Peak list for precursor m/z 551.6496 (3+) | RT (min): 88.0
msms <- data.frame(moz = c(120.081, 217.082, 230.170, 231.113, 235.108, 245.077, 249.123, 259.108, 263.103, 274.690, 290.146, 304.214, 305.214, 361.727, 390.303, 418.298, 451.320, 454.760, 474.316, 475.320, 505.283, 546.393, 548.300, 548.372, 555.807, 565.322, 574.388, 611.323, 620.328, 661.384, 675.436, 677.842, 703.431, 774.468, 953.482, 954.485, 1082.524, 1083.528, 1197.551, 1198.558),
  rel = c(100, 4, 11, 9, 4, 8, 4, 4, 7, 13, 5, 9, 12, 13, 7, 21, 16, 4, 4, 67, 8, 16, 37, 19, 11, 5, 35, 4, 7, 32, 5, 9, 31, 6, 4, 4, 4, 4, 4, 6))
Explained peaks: 451.320 [y1 +K[TMTpro]] | 548.372 [y2 +P] | 274.690 [y2++] | 548.300 [b3 +[TMTpro]-AGD] | 661.384 [b4 +L] | 774.468 [b5 +L] | 305.214 [intact tag]
Putative peptide: [TMTpro]-AGDLLEDSPK[TMTpro]
Estimated probability: 99%
Close rivals: none
Monoisotopic mass: 1651.9278 Da; Bonds covered: 5 of 9; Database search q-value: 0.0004; Organism: Homo sapiens; Neutral mass: 1651.927 Da; Residues whose order the peaks leave open: A1-D3, E6-S8

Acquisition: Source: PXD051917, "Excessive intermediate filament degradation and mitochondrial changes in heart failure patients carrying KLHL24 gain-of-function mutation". Sample organism: Homo sapiens. Peptides were produced with trypsin as the protease. Run on Orbitrap Exploris 480, fragmented with HCD.